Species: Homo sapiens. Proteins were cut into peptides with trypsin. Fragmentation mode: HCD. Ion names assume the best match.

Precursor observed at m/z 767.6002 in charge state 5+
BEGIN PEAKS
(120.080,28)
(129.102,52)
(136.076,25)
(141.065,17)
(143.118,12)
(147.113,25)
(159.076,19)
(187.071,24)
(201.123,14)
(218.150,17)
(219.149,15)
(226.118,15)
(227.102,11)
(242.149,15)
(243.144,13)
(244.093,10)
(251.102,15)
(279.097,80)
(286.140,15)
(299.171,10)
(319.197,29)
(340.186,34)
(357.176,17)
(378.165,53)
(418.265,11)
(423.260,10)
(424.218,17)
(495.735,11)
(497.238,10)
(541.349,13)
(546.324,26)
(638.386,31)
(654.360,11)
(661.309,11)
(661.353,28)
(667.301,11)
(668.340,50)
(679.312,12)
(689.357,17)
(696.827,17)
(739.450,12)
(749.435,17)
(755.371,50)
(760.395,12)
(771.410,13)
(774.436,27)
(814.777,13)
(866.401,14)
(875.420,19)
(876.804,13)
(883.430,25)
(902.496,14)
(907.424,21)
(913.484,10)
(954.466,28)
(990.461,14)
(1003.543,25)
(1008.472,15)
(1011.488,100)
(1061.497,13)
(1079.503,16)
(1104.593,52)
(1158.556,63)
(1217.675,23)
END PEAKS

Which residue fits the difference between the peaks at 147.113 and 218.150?
The interval measures 71.037 and matches alanine (A), residue mass 71.037.

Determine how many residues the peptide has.
Residue count: 34.

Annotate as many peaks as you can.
[(147.113, "y1+"), (218.150, "y2+"), (319.197, "y3+"), (418.265, "y4+"), (546.324, "y5+"), (661.353, "y6+"), (774.436, "y7+"), (902.496, "y8+"), (1003.543, "y9+"), (1104.593, "y10+"), (1217.675, "y11+"), (814.777, "y21+++"), (187.071, "b2+"), (679.312, "b6+"), (907.424, "b8+"), (1008.472, "b9+"), (1079.503, "b10+"), (661.309, "b12++"), (696.827, "b13++"), (129.102, "y1-H2O+"), (201.123, "y2-NH3+"), (990.461, "b9-H2O+"), (495.735, "b9-H2O++"), (1061.497, "b10-H2O+"), (866.401, "b16-NH3++"), (159.076, "a2+"), (299.171, "int(NAL)"), (357.176, "int(DLQ)")]

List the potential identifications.
ADLQNHLDTAQNALQDKQQELNKITTQLDQVTAK
How sure: 99%
Next best: none in contention

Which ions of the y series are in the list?
y1, y2, y3, y4, y5, y6, y7, y8, y9, y10, y11 and y21.

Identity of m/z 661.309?
The annotation at m/z 661.309 is b12++, which stands for the first 12 residues (ADLQNHLDTAQN), charge 2+.

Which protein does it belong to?
Early endosome antigen 1 (EEA1, Q15075), residues 663 to 696.

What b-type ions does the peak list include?
b2, b6, b8, b9, b10, b12 and b13.